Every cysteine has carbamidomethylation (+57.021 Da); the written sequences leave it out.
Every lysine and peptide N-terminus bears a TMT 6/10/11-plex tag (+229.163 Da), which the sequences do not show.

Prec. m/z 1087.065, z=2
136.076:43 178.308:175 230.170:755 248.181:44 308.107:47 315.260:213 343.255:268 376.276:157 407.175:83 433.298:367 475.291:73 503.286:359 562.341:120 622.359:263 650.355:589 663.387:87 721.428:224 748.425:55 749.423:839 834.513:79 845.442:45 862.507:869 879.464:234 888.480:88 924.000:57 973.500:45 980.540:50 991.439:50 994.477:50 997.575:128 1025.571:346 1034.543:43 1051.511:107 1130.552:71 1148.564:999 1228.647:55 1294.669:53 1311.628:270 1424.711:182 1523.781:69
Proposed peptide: ICFVLYPGDESTEGK, probability 99%
PTMs: only the fixed ones
Elemental formula: C92[13C]8H155N19[15N]2O30S
Calculated monoisotopic mass: 2172.1179 Da
Observed mass: 2172.115 Da
Order not fixed by the main ion series: G8-D9, E10-S11
Fragment annotation: 376.276 is y1, 433.298 is y2, 562.341 is y3, 663.387 is y4, 879.464 is y6, 1051.511 is y8, 1148.564 is y9, 1311.628 is y10, 1424.711 is y11, 1523.781 is y12, 343.255 is b1, 503.286 is b2, 650.355 is b3, 749.423 is b4, 862.507 is b5, 1025.571 is b6, 1294.669 is b9, 1130.552 is y9-H2O, 315.260 is a1, 475.291 is a2, 622.359 is a3, 721.428 is a4, 834.513 is a5, 997.575 is a6, 308.107 is int. CF, 407.175 is int. CFV, 136.076 is immonium Y, 230.170 is whole tag

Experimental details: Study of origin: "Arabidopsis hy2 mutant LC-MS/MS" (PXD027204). The biological material was derived from Arabidopsis thaliana. The sample: strain: Col-4; material: seedlings; genotype: wild type; medium: half-strength Murashige and Skoog, 1% sucrose, agar; fraction: 5. The protease used was trypsin. Note that the data were acquired on Orbitrap Fusion Lumos with HCD fragmentation.